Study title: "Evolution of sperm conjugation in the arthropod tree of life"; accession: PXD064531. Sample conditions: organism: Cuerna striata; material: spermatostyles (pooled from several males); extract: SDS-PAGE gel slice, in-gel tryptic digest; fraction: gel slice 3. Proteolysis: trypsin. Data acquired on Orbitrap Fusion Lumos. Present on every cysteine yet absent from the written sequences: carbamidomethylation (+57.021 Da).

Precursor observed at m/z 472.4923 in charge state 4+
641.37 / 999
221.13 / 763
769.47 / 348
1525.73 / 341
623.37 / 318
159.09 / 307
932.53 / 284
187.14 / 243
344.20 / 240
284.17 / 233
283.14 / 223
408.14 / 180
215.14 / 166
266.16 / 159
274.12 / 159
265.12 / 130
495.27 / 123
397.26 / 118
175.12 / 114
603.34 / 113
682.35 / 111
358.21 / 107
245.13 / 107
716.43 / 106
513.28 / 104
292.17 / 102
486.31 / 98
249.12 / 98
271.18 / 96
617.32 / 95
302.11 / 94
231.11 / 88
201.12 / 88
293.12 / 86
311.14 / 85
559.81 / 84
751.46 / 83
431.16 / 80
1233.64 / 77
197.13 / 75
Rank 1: ITFYEDWYKPFLHK
Estimated probability: 99%
Elemental formula: C95H127N19O22
Calculated mass: 1885.9403 Da
Precursor mass error: -0.1 ppm
Matched intensity: 85%
Bond coverage: 9 of 13
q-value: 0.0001
Precursor neutral mass: 1885.940 Da
Residues whose order the peaks leave open: I1-T2, Y4-E5, P10-F11, H13-K14
What each peak is: y(2) (284.17); y(3) (397.26); y(5) (641.37); y(6) (769.47); y(7) (932.53); y(8) 2+ (559.81); y(9) (1233.64); y(9) 2+ (617.32); y(11) (1525.73); b(2) (215.14); y(2)-H2O (266.16); b(2)-H2O (197.13); b(3)-H2O (344.20); a(2) (187.14); internal TF-CO (221.13); internal TF-H2O (231.11); internal PF (245.13); internal TF (249.12); internal YE-CO (265.12); internal DW-CO (274.12); internal FY-CO (283.14); internal YK (292.17); internal YE (293.12); internal DW (302.11); internal FY (311.14); internal PFL (358.21); internal YED (408.14); internal EDW (431.16); internal KPFL (486.31); internal PFLH (495.27); imm W (159.09)